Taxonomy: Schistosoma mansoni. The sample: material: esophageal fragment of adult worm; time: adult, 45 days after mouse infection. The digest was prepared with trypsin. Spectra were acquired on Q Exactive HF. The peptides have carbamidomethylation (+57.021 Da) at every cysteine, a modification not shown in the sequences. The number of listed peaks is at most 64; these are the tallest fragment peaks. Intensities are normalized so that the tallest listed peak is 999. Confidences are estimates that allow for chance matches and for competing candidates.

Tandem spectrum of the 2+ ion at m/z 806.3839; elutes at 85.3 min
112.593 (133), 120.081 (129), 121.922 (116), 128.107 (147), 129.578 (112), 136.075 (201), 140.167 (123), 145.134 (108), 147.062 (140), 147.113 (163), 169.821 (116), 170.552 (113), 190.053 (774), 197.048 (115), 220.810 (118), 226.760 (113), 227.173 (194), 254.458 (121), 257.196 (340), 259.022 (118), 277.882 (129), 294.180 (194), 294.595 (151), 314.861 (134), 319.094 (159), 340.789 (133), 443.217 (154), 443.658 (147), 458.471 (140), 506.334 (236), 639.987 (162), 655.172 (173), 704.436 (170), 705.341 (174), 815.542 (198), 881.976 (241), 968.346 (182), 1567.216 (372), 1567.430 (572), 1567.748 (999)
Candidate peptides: {"[+42.0106]-M[+15.9949]EM[+15.9949]TDDPLVLVFK": "99%"}
Formula: C71H114N14O24S2 | Error: -2.4 ppm | Intensity explained: 22% | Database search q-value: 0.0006 | Observed mass: 1610.753 Da
Annotated peaks:
120.081 → imm(F)
147.113 → y1
190.053 → b1
294.180 → y2
319.094 → b2
506.334 → y4
815.542 → y7